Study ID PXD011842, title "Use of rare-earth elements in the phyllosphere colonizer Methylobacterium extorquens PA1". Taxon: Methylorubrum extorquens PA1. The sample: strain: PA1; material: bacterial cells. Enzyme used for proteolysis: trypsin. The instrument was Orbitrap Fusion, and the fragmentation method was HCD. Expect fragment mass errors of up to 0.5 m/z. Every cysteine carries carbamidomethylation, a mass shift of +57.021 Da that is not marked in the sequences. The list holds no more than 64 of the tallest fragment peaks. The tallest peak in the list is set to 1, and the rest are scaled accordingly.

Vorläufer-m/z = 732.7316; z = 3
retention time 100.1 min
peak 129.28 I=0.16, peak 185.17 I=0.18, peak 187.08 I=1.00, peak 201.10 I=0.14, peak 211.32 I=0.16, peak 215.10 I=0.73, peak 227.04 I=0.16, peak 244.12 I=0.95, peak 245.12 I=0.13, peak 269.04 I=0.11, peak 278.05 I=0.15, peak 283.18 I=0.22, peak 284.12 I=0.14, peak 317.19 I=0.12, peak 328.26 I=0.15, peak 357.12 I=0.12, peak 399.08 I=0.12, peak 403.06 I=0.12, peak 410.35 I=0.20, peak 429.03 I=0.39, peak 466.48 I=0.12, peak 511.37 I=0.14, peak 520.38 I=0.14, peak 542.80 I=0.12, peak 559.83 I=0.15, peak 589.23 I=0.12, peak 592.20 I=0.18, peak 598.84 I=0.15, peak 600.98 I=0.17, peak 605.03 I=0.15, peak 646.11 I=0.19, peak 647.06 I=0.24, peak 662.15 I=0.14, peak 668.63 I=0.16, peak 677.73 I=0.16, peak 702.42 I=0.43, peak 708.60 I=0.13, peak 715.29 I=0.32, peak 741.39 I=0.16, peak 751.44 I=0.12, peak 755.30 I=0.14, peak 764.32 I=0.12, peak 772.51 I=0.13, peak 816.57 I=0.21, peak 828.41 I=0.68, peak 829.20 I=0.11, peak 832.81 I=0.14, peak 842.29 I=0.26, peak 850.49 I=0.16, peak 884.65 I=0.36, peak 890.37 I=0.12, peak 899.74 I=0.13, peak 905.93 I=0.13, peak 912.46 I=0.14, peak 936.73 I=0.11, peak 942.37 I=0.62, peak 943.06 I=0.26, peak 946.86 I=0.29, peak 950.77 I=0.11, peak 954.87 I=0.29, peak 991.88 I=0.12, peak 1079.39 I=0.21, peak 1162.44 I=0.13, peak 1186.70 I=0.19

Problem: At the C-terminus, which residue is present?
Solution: Lysine [K].

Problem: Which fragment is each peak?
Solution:
ion	m/z
y2+	244.12
y3+	357.12
y10++	598.84
y14++	828.41
y15++	884.65
y17++	991.88
b2+	215.10
b4+	429.03
a2+	187.08
y8+ or y16++	942.37

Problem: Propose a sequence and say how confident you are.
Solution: DVVDIVEACPRLDMILIPK, probability 98%

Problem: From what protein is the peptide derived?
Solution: CoA ester lyase (mclA, P71503), residues 88 to 106.

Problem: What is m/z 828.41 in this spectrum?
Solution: m/z 828.41 is assigned as y14++, that is, the last 14 residues (VEACPRLDMILIPK), charge 2+.